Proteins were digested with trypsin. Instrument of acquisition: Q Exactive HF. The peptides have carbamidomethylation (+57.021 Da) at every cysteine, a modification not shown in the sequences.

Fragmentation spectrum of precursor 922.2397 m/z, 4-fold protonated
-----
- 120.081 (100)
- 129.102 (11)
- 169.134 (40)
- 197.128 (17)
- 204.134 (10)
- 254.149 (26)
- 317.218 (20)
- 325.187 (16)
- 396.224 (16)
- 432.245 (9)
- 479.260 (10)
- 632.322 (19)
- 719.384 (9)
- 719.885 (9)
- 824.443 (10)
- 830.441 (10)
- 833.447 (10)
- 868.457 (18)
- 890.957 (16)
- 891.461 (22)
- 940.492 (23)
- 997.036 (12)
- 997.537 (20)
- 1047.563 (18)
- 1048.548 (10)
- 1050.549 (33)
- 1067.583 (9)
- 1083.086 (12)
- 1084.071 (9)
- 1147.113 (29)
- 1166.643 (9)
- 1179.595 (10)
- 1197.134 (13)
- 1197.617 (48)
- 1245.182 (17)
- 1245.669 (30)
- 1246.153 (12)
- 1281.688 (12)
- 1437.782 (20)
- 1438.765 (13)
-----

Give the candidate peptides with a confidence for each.
KLDSLTTSFGFPVGAATLVDEVGVDVAKHVAEDLGK 0.99

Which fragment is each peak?
imm. F at 120.081, y1-H2O at 129.102, internal PV-CO at 169.134, internal PV at 197.128, y2 at 204.134, internal PVG at 254.149, y3 at 317.218, internal PVGA at 325.187, internal PVGAA at 396.224, y4 at 432.245, y6 at 632.322, y14^2+ at 719.384, y14^2+ isotope at 719.885, y16-H2O^2+ at 824.443, y25^3+ at 830.441, y16^2+ at 833.447, y8 at 868.457, y17^2+ at 890.957, y17^2+ isotope at 891.461, y18^2+ at 940.492, y19^2+ at 997.036, y19^2+ isotope at 997.537, y20^2+ at 1047.563, b10 at 1050.549, y10 at 1067.583, y21^2+ at 1083.086, y23^2+ at 1147.113, y11 at 1166.643, b11-H2O at 1179.595, b11 at 1197.617, y25^2+ at 1245.182, y12 at 1281.688, y14 at 1437.782

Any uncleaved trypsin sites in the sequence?
Total missed: 2 (after K1 and K28).

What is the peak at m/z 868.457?
m/z 868.457 represents y8, namely the last 8 residues (HVAEDLGK), charge 1+.